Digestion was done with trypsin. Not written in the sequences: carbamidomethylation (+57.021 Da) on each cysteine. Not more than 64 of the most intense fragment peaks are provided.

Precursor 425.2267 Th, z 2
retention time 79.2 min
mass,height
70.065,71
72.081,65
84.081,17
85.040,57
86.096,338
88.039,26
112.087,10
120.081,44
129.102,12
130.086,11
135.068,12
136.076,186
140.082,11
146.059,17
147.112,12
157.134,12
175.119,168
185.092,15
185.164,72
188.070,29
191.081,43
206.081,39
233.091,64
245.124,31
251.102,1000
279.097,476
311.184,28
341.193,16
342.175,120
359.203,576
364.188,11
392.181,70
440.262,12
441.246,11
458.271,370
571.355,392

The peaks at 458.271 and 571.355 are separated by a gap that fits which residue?
Subtraction gives 113.084, which matches the residue mass of leucine or isoleucine (L/I) (113.084).

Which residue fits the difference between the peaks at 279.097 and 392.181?
Here the gap is 113.084, a match for leucine or isoleucine (L/I) with its residue mass of 113.084.

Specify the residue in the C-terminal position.
R = arginine.

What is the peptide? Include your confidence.
DYLVPSR, 95%

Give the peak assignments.
mz,ion
175.119,y1
359.203,y3
458.271,y4
571.355,y5
279.097,b2
392.181,b3
245.124,y2-NH3
341.193,y3-H2O
342.175,y3-NH3
440.262,y4-H2O
441.246,y4-NH3
88.039,a1
251.102,a2
364.188,a3
185.092,int PS
70.065,P immonium
72.081,V immonium
86.096,L/I immonium
112.087,R-NH3 immonium
136.076,Y immonium

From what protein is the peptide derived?
Aspartate--tRNA(Asp/Asn) ligase (aspS, P56459, Helicobacter pylori), residues 175 to 181.

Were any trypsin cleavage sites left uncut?
None present.